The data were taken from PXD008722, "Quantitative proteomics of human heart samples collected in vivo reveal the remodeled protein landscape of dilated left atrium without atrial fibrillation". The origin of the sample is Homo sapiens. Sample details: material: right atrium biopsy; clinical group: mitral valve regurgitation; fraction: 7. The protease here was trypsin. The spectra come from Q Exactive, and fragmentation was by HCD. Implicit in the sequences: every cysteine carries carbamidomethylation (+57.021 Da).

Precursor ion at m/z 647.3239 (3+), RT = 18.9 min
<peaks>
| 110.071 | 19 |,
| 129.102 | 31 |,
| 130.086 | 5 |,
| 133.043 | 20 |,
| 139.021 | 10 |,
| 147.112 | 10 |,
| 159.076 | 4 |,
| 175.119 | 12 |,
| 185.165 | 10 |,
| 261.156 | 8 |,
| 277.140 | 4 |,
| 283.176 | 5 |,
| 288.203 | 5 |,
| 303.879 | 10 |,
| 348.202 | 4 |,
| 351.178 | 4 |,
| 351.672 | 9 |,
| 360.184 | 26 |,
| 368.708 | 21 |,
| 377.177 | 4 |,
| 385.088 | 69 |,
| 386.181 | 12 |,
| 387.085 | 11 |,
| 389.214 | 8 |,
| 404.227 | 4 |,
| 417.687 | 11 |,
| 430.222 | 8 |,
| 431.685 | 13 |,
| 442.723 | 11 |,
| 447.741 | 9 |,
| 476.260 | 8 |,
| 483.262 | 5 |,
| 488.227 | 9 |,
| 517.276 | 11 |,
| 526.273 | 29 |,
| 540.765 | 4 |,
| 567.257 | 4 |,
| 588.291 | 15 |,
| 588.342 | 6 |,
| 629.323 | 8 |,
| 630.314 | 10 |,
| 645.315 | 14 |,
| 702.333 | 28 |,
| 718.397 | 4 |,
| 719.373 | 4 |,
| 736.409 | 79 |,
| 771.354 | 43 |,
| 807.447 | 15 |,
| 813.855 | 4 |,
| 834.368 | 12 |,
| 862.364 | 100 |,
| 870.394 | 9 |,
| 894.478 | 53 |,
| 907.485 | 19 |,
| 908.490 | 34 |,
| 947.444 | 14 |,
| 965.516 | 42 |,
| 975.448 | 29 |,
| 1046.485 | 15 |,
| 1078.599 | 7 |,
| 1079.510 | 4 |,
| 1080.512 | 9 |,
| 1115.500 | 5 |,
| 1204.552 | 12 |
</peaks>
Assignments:
y1 +K: 147.112
y2 +N: 261.156
y3 +Q: 389.214
y4 +H: 526.273
y6 +PL: 736.409
y6^2+: 368.708
y7 +A: 807.447
y7^2+: 404.227
y8 +S: 894.478
y8^2+: 447.741
y9 +A: 965.516
y9^2+: 483.262
y10 +L: 1078.599
b3 +RIC: 430.222
b5 +GT: 588.291
b6 +G: 645.315
b7 +G: 702.333
b7^2+: 351.672
b8 +C: 862.364
b8^2+: 431.685
b9 +L: 975.448
b9^2+: 488.227
b10 +A: 1046.485
b11^2+ +S: 567.257
b12 +A: 1204.552
y1-H2O: 129.102
y1-NH3: 130.086
b11-H2O: 1115.500
a8: 834.368
int GT: 159.076
int PLH: 348.202
int PLHQ: 476.260
imm(H): 110.071
imm(C(cam)): 133.043
Best candidate: RICGTGGCLASAPLHQNK (0.99)
Modified residues: only the fixed ones
Formula: C79H134N28O25S2
Calculated monoisotopic mass: 1938.9516 Da
Precursor mass error: -0.9 ppm
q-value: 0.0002
Protein's organism: Homo sapiens
Order not shown by the fragments: R1-C3, G4-T5, P13-L14